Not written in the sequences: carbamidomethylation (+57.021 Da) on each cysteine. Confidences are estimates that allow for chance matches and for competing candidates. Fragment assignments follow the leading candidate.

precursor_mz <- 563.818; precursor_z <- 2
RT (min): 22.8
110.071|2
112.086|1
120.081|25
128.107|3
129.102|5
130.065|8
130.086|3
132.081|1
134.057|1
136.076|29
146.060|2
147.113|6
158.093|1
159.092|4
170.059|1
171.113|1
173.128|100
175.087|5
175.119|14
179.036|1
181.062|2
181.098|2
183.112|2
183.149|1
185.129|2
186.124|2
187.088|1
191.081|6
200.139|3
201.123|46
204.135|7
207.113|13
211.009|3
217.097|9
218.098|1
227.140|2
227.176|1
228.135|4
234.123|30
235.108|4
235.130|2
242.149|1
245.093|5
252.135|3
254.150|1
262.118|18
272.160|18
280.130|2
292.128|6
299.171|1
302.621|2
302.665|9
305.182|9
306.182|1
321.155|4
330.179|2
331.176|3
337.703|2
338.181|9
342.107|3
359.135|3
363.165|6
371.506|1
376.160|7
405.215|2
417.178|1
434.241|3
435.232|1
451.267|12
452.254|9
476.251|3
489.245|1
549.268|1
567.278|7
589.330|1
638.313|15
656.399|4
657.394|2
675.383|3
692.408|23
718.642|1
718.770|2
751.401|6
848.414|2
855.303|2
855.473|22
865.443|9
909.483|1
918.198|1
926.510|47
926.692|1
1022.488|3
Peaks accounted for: 112.086 immonium R-NH3, 136.076 immonium Y, 158.093 y1-NH3, 173.128 a2, 175.119 y1, 183.112 b2-H2O, 185.129 internal-LA, 201.123 b2, 207.113 internal-AY-CO, 227.176 internal-IL, 235.108 internal-AY, 242.149 internal-QI, 254.150 b3-H2O, 272.160 b3, 292.128 internal-YQ, 321.155 y2-NH3, 338.181 y2, 363.165 internal-AYQ, 405.215 internal-YQI, 434.241 y3-NH3, 451.267 y3, 476.251 internal-LAYQ, 675.383 y5-NH3, 692.408 y5, 855.473 y6, 909.483 y7-NH3, 926.510 y7
Shortlist:
1. SLAYQILYR [99%]
Elemental formula: C53H83N13O14 | Calculated mass: 1125.6182 Da | Matched intensity: 57% | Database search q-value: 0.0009
Likely also present: NFNIADFTGK, charge 2, m/z 563.78; its peaks: 147.113 y1, 204.135 y2, 262.118 b2, 305.182 y3, 376.160 b3, 452.254 y4, 489.245 b4, 567.278 y5, 638.313 y6, 751.401 y7, 865.443 y8

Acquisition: Sample from Brachypodium distachyon. Sample details: material: leaf; health: healthy; extract: co-immunoprecipitation eluate, in-gel trypsin digest. Digestion protease: trypsin. Recorded with HCD fragmentation (instrument: Q Exactive HF).